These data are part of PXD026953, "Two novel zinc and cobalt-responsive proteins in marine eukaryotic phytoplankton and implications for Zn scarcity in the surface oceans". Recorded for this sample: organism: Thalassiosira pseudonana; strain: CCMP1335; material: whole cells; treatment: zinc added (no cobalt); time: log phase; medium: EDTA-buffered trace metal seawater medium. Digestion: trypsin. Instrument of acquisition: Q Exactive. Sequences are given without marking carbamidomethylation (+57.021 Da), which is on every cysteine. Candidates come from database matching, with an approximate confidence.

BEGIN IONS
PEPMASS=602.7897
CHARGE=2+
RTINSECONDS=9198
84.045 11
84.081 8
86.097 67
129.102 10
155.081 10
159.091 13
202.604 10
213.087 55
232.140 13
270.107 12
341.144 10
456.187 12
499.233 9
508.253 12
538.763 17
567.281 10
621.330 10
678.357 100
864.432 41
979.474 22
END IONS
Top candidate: AGPDWGLFEGR - low; AGPDWGIFEGR - low
Observed mass: 1203.565 Da
Marked peaks (top candidate): 84.045 Imm-E-H2O, 86.097 Imm-L/I, 155.081 internal GP, 159.091 Imm-W, 213.087 internal PD, 232.140 y2, 270.107 internal GPD, 341.144 b4, 456.187 internal GPDW, 508.253 y4, 538.763 y9 2+, 567.281 y10 2+, 621.330 y5, 678.357 y6, 864.432 y7, 979.474 y8